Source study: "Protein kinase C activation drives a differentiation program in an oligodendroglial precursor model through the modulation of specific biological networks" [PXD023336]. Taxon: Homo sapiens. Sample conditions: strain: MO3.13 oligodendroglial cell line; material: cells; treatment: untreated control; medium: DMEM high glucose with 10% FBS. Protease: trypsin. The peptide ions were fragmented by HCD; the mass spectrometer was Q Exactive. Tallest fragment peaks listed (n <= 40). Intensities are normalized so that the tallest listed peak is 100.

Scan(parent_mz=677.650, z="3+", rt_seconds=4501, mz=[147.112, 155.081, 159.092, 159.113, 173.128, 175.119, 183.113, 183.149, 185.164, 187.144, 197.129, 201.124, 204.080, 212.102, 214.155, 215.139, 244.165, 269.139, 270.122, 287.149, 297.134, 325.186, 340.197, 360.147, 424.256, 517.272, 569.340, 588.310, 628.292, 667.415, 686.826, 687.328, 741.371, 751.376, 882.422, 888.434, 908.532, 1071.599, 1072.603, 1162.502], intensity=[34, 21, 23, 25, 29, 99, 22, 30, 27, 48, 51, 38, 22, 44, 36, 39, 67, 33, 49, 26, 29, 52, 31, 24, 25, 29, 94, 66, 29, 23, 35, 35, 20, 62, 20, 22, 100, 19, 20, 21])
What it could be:
#1 QWLC[+57.0215]APLC[+57.0215]NHYAINDR: 90%
Molecular formula: C88H131N27O25S2
Matched intensity: 29%
Cleavages seen: 7 of 15
Protein: DNA mismatch repair protein Msh6 (MSH6, P52701)
Species: Homo sapiens
Order not shown by the fragments: Q1-A5, P6-L7, C8-N9, I13-D15
Fragment assignments: {"175.12": "y(1)", "588.31": "y(5)", "751.38": "y(6)", "687.33": "y(11)(2+) isotope", "686.83": "y(11)(2+)", "297.13": "b(2)-H2O", "517.27": "y(4)", "287.15": "a(2)", "159.09": "imm. W", "888.43": "y(7)", "1162.50": "y(9)"}